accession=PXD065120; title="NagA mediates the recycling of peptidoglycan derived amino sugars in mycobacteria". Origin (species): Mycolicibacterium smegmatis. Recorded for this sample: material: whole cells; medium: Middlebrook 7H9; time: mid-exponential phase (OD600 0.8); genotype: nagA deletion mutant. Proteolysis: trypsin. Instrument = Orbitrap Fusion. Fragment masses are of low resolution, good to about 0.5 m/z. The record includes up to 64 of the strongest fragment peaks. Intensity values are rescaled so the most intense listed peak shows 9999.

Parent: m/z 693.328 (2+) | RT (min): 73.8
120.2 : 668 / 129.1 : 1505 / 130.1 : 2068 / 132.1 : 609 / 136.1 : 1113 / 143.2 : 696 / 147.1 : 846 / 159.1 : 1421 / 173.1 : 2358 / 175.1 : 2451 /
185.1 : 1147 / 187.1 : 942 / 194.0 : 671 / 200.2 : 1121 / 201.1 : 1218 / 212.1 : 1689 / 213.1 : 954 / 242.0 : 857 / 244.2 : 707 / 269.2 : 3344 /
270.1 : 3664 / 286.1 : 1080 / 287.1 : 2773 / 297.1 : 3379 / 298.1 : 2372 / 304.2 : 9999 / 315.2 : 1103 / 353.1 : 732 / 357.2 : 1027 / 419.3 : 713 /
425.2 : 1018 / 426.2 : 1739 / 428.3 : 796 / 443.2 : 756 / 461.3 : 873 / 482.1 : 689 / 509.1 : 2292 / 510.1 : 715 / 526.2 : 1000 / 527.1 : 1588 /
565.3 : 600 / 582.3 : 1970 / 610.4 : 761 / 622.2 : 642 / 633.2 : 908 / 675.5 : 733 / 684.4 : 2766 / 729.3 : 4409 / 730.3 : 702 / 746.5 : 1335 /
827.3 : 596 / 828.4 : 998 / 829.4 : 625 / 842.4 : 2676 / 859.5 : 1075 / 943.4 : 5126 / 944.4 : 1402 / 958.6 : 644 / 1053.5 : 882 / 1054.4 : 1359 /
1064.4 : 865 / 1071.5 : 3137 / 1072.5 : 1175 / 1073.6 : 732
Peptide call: QWQTLFYDER, probability 0.99
Mods: none
Elemental formula: C64H88N16O19
Intensity explained: 57%
Source protein: Acetolactate synthase (ilvB, I7FZV4)
Protein positions: 515-524
Species: Mycolicibacterium smegmatis
Precursor neutral mass: 1384.641 Da
Assignments: imm F at 120.2; imm Y at 136.1; imm W at 159.1; y1 at 175.1; y2-H2O at 286.1; a2 or y2-NH3 at 287.1; b2-H2O at 297.1; y2 at 304.2; b2 at 315.2; y3 at 419.3; b3-H2O at 425.2; b3-NH3 at 426.2; b3 at 443.2; b4-H2O at 526.2; b4-NH3 at 527.1; y4-NH3 at 565.3; y4 at 582.3; precursor-H2O++ at 684.4; y5 at 729.3; y5 isotope at 730.3; y6 at 842.4; y7 at 943.4; y7 isotope at 944.4; y8-H2O at 1053.5; y8-NH3 or a8 at 1054.4; b8-H2O at 1064.4; y8 at 1071.5; y8 isotope at 1072.5